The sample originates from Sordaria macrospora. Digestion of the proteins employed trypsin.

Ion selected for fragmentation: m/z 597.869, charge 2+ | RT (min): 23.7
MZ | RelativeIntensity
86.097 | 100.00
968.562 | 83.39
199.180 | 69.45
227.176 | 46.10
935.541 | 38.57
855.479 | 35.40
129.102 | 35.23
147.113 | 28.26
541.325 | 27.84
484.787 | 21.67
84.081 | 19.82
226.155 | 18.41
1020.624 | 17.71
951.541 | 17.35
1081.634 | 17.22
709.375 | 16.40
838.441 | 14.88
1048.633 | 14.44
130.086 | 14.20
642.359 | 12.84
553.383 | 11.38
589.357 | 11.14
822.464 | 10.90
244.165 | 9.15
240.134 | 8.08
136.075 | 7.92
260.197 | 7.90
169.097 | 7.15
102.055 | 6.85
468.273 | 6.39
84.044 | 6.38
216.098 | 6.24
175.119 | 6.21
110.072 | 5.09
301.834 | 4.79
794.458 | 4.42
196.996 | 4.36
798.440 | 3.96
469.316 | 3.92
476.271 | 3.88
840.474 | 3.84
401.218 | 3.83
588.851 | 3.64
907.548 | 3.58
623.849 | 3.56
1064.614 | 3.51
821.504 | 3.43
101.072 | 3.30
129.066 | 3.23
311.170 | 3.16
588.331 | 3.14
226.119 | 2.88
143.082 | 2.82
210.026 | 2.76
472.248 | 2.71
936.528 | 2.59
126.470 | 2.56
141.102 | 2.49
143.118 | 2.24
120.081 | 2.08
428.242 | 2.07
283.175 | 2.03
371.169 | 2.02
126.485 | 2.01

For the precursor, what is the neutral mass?
Neutral mass: 1193.723 Da; formula: (m/z − 1.00728) × 2.

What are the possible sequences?
ILLGRPGNNLK
Confidence: 0.99
Other possibilities: none

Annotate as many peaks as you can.
imm(L/I) (86.10), y9 (968.56), a2 (199.18), b2 (227.18), b9 (935.54), y8 (855.48), y1-H2O (129.10), y1 (147.11), y10(2+) (541.33), y9(2+) (484.79), imm(K-NH3) (84.08), y9-NH3 (951.54), y10 (1081.63), y8-NH3 (838.44), b10 (1048.63), y1-NH3 (130.09), y6 (642.36), b5 (553.38), precursor-NH3(2+) (589.36), y2 (260.20), b9(2+) (468.27), y9-NH3(2+) (476.27), a9 (907.55), y10-NH3 (1064.61), b8 (821.50), y8(2+) (428.24)

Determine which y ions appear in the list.
y1, y2, y6, y8, y9 and y10.